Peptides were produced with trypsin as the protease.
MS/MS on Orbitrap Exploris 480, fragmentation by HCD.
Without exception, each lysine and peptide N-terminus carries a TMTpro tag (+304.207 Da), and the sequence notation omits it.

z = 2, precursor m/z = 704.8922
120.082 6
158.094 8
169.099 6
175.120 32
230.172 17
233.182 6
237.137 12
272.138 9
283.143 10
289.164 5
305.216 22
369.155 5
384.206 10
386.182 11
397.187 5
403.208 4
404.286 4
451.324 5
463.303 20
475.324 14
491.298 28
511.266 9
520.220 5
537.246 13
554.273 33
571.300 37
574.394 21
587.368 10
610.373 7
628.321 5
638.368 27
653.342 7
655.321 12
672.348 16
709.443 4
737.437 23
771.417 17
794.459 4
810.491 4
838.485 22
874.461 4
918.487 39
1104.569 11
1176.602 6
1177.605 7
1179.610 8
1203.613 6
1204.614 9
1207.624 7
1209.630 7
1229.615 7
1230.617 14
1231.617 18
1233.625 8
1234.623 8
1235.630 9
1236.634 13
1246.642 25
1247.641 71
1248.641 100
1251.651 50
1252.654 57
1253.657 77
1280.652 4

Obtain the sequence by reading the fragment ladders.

Precursor m/z = 704.8922, charge = 2+, neutral mass = 1407.770 Da.

y series from the C-terminal end, starting value H2O + H+ (19.018):
y1 175.120: +156.102 = R
y2 289.164: +114.044 = N
y3 403.208: +114.044 = N
y5 571.300: +168.092 = a gap that could be A + P
y6 672.348: +101.048 = T
y7 771.417: +99.069 = V
y8 918.487: +147.070 = F
From the end of the y ladder to the whole peptide (MH+): 490.29 = W with the terminal +304.21

b ions, from the N-terminus, starting at a proton (1.007):
b1 491.298: +490.291 = W with the terminal +304.21
b2 638.368: +147.070 = F
b3 737.437: +99.069 = V
b4 838.485: +101.048 = T

Sequence with mass gaps: WFVT[168.092]NNR.

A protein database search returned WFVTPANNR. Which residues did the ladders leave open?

PA accounts for the 168.092 gap (calc. 168.090).
Calculated mass 1407.758 Da; observed 1407.770 Da.

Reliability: high, 99%
What each peak is:
- y1, 175.12
- y2, 289.16
- y3, 403.21
- y5, 571.30
- y6, 672.35
- y7, 771.42
- y8, 918.49
- b1, 491.30
- b2, 638.37
- b3, 737.44
- b4, 838.49
- y1-NH3, 158.09
- y2-NH3, 272.14
- y3-NH3, 386.18
- y5-NH3, 554.27
- y6-NH3, 655.32
- a1, 463.30
- a2, 610.37
- a3, 709.44
- a4, 810.49
- internal-PAN, 283.14
- internal-PANN, 397.19
- Imm-F, 120.08
- cleaved tag, 305.22